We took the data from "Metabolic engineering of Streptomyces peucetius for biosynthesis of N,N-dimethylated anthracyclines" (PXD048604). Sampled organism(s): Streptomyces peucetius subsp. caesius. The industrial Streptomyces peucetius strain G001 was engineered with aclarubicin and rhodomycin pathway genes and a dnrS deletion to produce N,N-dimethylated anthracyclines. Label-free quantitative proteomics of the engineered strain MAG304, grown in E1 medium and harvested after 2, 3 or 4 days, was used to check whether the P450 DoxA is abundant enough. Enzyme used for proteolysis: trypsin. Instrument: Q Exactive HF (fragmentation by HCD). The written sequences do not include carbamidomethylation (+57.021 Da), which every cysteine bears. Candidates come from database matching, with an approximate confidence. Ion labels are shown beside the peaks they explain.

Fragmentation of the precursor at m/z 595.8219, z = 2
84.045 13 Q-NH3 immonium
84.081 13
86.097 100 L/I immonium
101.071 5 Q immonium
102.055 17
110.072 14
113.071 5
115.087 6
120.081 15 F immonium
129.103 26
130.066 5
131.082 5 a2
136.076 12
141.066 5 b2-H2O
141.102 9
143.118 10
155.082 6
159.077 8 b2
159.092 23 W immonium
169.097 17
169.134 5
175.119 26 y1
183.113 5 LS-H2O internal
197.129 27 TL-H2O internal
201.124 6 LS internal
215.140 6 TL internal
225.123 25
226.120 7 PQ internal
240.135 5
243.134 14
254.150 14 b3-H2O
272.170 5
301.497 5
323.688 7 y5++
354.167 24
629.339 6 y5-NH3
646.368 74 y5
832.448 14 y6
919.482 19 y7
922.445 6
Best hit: GTLSWPQFVR - 99%
Modifications: none; Monoisotopic mass: 1189.6244 Da; Bond coverage: 5 of 9; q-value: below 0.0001; Order taken from the database: G1-T2, P6-V9